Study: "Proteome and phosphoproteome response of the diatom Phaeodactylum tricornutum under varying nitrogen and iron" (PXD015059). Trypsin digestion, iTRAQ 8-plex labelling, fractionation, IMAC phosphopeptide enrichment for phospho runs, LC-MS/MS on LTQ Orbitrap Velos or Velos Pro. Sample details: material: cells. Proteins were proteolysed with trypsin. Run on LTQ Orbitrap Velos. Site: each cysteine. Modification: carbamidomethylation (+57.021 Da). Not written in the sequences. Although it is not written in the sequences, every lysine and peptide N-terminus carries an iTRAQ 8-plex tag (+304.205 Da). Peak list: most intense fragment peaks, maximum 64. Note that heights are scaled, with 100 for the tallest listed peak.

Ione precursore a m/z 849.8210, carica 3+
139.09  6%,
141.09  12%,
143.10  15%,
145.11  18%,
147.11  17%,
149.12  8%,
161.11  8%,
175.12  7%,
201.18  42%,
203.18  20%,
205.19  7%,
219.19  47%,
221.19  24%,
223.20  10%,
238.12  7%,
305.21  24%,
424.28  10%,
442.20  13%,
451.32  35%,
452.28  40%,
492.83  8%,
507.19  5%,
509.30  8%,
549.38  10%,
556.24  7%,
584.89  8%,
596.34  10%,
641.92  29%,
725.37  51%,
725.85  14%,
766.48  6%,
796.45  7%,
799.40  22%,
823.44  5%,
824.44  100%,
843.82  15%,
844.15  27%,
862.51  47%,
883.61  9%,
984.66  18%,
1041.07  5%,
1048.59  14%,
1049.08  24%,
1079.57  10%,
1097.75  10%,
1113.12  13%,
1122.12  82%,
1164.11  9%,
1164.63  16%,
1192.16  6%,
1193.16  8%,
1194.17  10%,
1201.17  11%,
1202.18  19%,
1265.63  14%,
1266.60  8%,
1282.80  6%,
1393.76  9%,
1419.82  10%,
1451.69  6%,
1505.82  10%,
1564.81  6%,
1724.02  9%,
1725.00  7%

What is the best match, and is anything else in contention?
  FGSEVPSAADNALTKK (confidence 99%)

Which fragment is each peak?
whole tag = 305.21, a1 = 424.28, y1 = 451.32, b1 = 452.28, y3²⁺ = 492.83, b2 = 509.30, y4²⁺ = 549.38, PSAADN internal = 556.24, y5²⁺ = 584.89, b3 = 596.34, y6²⁺ = 641.92, b4 = 725.37, a5 = 796.45, b5 = 824.44, precursor-H2O³⁺ = 843.82, precursor-NH3³⁺ = 844.15, y11²⁺ = 862.51, y2 = 883.61, y3 = 984.66, y15²⁺ = 1048.59, b15²⁺ = 1049.08, b8 = 1079.57, y4 = 1097.75, b10 = 1265.63, y11 = 1724.02

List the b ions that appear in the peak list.
b1, b2, b3, b4, b5, b8, b10 and b15.

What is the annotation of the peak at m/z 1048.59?
The peak at m/z 1048.59 is assigned to y15²⁺, which represents the last 15 residues (GSEVPSAADNALTKK), charge 2+.

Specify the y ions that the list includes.
y1, y2, y3, y4, y5, y6, y11 and y15.